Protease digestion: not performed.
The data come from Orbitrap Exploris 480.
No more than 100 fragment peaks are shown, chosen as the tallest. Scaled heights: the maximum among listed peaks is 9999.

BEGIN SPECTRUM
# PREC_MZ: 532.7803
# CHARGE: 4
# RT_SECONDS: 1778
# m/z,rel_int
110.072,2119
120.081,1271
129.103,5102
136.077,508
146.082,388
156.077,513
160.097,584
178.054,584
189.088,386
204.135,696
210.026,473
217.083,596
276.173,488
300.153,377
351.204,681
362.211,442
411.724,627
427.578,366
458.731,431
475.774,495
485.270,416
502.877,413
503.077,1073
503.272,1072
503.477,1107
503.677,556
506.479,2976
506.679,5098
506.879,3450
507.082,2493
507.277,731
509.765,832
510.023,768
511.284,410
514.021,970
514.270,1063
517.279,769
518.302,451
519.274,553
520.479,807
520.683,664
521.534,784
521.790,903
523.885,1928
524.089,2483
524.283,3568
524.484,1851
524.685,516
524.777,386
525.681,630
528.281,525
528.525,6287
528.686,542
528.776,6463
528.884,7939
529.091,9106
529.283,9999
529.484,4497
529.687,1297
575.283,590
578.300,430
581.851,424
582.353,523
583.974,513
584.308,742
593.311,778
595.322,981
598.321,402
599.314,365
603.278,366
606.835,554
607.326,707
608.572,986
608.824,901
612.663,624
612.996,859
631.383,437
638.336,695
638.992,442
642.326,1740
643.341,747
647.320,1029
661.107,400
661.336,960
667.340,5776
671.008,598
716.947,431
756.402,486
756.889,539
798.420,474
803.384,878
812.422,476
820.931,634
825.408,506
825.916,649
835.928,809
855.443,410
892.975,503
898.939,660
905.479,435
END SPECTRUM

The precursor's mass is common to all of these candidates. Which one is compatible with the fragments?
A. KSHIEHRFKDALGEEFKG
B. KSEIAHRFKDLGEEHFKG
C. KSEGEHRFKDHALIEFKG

B, which is KSEIAHRFKDLGEEHFKG. Tally of matched b and y ions: 8 for A, 14 for B and 7 for C.

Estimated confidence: almost certain
Peak identities:
* 110.072 = imm(H)
* 120.081 = imm(F)
* 204.135 = y2
* 300.153 = y5-H2O²⁺
* 351.204 = y3
* 458.731 = y8²⁺
* 485.270 = b8²⁺
* 511.284 = b5-H2O
* 528.281 = parent-H2O⁴⁺
* 528.525 = parent-NH3⁴⁺
* 528.776 = parent-NH3⁴⁺ M+1
* 593.311 = b15³⁺
* 595.322 = y15³⁺
* 598.321 = b10-NH3²⁺
* 606.835 = b10²⁺
* 638.336 = y16³⁺
* 642.326 = b16³⁺
* 667.340 = y17³⁺
* 756.402 = b13²⁺
* 803.384 = y7
* 812.422 = b14-NH3²⁺
* 820.931 = b14²⁺
* 835.928 = y14²⁺